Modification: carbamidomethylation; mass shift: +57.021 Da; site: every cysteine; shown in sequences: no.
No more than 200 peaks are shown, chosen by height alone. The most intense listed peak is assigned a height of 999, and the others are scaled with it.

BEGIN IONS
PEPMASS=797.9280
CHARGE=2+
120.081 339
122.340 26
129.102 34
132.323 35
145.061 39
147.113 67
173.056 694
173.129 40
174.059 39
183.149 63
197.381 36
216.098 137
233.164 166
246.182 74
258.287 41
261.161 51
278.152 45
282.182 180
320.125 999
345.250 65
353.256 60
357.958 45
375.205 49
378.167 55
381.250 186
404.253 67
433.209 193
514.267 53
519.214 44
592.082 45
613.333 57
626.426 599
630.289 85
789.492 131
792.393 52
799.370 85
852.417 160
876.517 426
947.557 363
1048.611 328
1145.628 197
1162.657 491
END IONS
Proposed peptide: (carb)-EFINTASYPALVVK, fairly confident, 90%
Modified residues: carbamylation on the N-terminus
Order taken from the database: P9-L11
Annotated peaks:
imm F	120.081
y1-H2O	129.102
a1	145.061
y1	147.113
b1	173.056
b1 M+1	174.059
internal-NT	216.098
internal-FI-CO	233.164
y2	246.182
internal-FI	261.161
internal-PAL	282.182
b2	320.125
y3	345.250
internal-FIN	375.205
internal-PALV	381.250
b3	433.209
y6	626.426
b5-H2O	630.289
y7	789.492
y8	876.517
y9	947.557
y10	1048.611
y11-NH3	1145.628
y11	1162.657

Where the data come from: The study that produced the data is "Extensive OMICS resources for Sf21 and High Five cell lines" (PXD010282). Species listed for the study: Spodoptera frugiperda and Trichoplusia ni. Sample details: strain: High Five; material: cells; extract: tryptic peptides, high pH reversed-phase prefractionated; method: MaxQuant Andromeda peak list, HCD FTMS. Peptides were produced with trypsin as the protease. The peak lists were processed by MaxQuant, which moves fragments of known charge to their 1+ m/z.